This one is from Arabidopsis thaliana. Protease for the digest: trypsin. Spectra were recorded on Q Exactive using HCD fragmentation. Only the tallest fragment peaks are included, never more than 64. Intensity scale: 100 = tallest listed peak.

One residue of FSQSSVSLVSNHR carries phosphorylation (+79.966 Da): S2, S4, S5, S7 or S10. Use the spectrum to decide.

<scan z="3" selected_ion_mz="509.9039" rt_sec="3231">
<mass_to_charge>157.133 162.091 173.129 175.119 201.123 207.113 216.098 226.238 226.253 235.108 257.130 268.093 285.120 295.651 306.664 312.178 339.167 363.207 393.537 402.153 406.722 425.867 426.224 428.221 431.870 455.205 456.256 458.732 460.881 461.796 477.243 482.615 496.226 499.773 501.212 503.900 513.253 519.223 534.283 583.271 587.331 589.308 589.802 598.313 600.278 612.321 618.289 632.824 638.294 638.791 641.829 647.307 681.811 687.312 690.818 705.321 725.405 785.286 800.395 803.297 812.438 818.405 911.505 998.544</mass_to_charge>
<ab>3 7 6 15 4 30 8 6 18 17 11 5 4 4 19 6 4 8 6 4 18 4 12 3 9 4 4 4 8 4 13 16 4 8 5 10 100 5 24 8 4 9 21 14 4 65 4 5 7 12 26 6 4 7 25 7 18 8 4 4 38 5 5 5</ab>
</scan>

Site = S4; peptide = FSQS(+79.97)SVSLVSNHR. A modification at S4 accounts for y9²⁺ at 499.773 and y9 at 998.544, whereas one at S5 does not. S4, not S2, is consistent with b2 at 235.108, y10²⁺ at 583.271 and y11²⁺ at 647.307. S4 accounts for y7²⁺ at 406.722, y9²⁺ at 499.773 and y7 at 812.438, which S7 cannot do.

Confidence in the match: near certain
Ion assignments:
ion	m/z
y1	175.119
y2	312.178
y3	426.224
y4	513.253
y4²⁺	257.130
y5	612.321
y5²⁺	306.664
y6	725.405
y6²⁺	363.207
y7	812.438
y7²⁺	406.722
y8	911.505
y8²⁺	456.256
y9	998.544
y9²⁺	499.773
y10²⁺	583.271
y11²⁺	647.307
y11³⁺	431.870
y12²⁺	690.818
y12³⁺	460.881
b2	235.108
b7	803.297
y4-NH3	496.226
y10-H3PO4²⁺	534.283
y11-H3PO4²⁺	598.313
y11-H2O²⁺	638.294
y11-NH3²⁺	638.791
y12-H3PO4²⁺	641.829
y12-H2O²⁺	681.811
b5-H3PO4	519.223
b6-H3PO4	618.289
b7-H3PO4	705.321
b7-H2O	785.286
b8-H3PO4	818.405
a2	207.113
precursor-H3PO4³⁺	477.243
precursor-H2O³⁺	503.900
internal SL-CO	173.129
internal SL	201.123
internal SQ	216.098